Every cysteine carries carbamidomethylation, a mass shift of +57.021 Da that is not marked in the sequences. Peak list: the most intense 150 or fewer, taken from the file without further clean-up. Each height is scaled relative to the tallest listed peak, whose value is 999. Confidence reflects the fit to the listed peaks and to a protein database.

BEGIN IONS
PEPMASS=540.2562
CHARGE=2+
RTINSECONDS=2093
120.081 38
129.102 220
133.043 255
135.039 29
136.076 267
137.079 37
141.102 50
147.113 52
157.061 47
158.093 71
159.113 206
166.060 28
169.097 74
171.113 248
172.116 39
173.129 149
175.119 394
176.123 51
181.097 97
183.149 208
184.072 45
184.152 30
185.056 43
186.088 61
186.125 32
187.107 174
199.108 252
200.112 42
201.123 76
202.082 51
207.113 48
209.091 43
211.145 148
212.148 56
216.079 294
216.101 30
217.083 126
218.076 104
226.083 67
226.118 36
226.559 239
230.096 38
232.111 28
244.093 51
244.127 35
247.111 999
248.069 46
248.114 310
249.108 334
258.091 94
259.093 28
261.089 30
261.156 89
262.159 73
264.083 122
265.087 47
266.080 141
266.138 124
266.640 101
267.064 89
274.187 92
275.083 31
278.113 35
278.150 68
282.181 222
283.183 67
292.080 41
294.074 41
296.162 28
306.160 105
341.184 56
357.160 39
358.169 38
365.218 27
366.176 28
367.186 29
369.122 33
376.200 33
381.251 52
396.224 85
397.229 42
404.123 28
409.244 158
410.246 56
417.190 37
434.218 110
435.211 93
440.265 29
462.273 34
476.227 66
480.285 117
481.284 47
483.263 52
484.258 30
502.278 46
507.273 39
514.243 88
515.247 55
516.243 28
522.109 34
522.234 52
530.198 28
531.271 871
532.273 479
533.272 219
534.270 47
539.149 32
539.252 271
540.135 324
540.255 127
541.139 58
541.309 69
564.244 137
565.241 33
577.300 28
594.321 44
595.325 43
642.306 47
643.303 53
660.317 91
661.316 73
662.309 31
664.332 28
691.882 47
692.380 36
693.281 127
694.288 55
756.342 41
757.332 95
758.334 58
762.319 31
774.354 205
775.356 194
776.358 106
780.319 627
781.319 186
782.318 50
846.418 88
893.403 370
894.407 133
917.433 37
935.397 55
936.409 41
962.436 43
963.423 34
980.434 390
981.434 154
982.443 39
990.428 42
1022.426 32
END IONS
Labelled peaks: {"158.093": "y1-NH3", "159.113": "a2", "169.097": "b2-H2O", "175.119": "y1", "176.123": "y1 iso1", "187.107": "b2", "282.181": "b3-H2O", "283.183": "b3-H2O iso1", "306.160": "y2", "417.190": "y3-H2O", "540.255": "prec++", "564.244": "y4", "693.281": "y5", "694.288": "y5 iso1", "756.342": "b7-H2O", "774.354": "b7", "775.356": "b7 iso1", "776.358": "b7 iso2", "780.319": "y6", "781.319": "y6 iso1", "782.318": "y6 iso2", "893.403": "y7", "894.407": "y7 iso1", "980.434": "y8", "981.434": "y8 iso1", "982.443": "y8 iso2"}
Matches:
- VSLSEEEMR (0.99)
Modifications: none
Theoretical neutral mass: 1078.4965 Da
Precursor mass error: +1.3 ppm
Explained intensity: 27%
Precursor neutral mass: 1078.498 Da
Cleavage: one end was not made by the enzyme

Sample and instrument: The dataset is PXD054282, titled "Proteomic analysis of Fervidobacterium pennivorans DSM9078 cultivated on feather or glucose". This sample is of Fervidobacterium pennivorans DSM 9078 origin. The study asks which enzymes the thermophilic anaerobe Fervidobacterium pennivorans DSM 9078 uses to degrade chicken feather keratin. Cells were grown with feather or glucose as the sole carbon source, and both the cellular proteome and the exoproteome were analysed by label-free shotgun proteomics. Sample details: strain: DSM 9078; genome: CP003260. The enzyme used for digestion was trypsin. The mass spectrometer used for acquisition was Orbitrap Exploris 480.